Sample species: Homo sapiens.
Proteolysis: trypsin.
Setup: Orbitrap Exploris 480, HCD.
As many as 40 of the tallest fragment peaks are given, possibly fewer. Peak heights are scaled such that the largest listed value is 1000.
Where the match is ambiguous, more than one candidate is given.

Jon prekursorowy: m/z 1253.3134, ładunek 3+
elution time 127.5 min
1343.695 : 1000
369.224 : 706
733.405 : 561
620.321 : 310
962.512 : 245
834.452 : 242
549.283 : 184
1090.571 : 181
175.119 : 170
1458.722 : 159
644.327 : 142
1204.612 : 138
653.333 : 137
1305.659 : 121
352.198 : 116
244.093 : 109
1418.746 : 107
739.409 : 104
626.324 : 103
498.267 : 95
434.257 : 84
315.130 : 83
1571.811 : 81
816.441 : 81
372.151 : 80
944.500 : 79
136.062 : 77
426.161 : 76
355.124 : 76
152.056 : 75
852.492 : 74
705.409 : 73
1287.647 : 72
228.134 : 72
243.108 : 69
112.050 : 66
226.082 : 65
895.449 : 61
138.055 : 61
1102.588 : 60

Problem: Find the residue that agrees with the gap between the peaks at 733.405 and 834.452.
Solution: The gap equals 101.047 and corresponds to threonine (T), which has a residue mass of 101.048.

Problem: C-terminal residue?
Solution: Residue: arginine (R).

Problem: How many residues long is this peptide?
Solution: The peptide is 31 residues long.

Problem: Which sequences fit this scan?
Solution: [TMTpro]-EDAITQQNTIQNEAVNLLDPGSSYLLQEPPR
Chance of being right: 99%
Lower-ranked matches: none

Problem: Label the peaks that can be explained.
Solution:
175.119  y1
369.224  y3
498.267  y4
626.324  y5
739.409  y6
852.492  y7
1102.588  y9
1343.695  y12
1458.722  y13
1571.811  y14
434.257  b1
549.283  b2
620.321  b3
733.405  b4
834.452  b5
962.512  b6
1090.571  b7
1204.612  b8
1305.659  b9
1418.746  b10
352.198  y3-17
816.441  b5-18
944.500  b6-18
1287.647  b9-18
705.409  a4
226.082  internal-NE-18
228.134  internal-NL
243.108  internal-QN
244.093  internal-NE
315.130  internal-NEA
372.151  internal-QNE

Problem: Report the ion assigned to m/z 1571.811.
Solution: Peak at m/z 1571.811, assigned y14: the last 14 residues (LDPGSSYLLQEPPR), charge 1+.